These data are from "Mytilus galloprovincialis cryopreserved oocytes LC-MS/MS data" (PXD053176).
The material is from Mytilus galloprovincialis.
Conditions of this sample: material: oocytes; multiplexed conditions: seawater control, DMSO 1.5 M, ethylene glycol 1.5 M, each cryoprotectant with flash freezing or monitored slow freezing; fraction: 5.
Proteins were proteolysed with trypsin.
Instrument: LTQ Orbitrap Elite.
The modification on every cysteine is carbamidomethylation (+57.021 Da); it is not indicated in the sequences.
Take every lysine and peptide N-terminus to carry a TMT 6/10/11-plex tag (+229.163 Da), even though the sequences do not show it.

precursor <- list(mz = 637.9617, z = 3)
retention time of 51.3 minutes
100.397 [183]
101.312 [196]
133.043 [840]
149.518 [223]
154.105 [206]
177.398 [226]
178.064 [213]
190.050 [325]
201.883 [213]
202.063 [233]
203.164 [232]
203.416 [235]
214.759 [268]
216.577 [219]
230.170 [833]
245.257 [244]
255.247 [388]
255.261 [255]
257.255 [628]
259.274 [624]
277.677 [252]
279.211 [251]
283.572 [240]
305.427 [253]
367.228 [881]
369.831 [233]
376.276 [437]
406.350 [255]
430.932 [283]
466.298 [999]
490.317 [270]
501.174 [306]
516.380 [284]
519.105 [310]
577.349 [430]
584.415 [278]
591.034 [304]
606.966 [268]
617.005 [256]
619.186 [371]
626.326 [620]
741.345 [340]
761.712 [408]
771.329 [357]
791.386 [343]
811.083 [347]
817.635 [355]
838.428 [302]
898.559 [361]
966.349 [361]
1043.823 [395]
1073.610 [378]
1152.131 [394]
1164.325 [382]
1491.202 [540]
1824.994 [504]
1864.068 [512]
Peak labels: b2 at 466.298, b1 at 367.228, C(cam) immonium at 133.043, tag ion at 230.170, b3 at 626.326, y1 at 376.276, y3 at 577.349, y5 at 838.428, y2 at 490.317
Possible sequences:
1. HVCCCQTCSNK (0.99)
Elemental formula: C69[13C]8H128N22[15N]2O24S4; Intensity explained: 27%; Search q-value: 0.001; Species: Mytilus galloprovincialis; Neutral mass: 1910.863 Da; Residues whose order the peaks leave open: C4-Q6, T7-C8